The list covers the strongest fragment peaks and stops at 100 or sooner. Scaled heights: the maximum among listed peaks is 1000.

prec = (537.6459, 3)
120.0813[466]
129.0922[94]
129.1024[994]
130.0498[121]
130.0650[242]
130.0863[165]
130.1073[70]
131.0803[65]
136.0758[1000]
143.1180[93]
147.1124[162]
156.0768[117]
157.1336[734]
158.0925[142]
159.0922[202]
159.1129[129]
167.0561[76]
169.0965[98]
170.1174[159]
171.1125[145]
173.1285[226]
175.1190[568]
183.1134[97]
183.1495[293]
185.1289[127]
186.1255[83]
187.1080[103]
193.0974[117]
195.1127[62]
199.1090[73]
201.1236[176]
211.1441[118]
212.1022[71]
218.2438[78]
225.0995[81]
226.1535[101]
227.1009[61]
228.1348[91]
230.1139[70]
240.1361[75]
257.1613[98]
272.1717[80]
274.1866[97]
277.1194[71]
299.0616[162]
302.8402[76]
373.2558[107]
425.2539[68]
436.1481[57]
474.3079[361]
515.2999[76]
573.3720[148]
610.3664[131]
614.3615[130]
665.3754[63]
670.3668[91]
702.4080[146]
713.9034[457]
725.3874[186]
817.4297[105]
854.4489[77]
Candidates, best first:
1. AIPIRKDDEVTVVR (confidence 0.99)
Modified residues: none | Calculated mass: 1609.9152 Da | Mass error: +0.4 ppm | Intensity explained: 31% | Bonds covered: 9 of 13
Peak identities: 175.1190: y1 | 274.1866: y2 | 373.2558: y3 | 474.3079: y4 | 573.3720: y5 | 702.4080: y6 | 817.4297: y7 | 665.3754: y11 2+ | 713.9034: y12 2+ | 185.1289: b2 | 158.0925: y1-NH3 | 257.1613: y2-NH3 | 157.1336: a2 | 610.3664: int(PIRKD)

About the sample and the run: The sample: material: conidial surface peptides (trypsin shaving); medium: potato dextrose agar. The peptides result from digestion with trypsin. The instrument in this experiment was Q Exactive HF.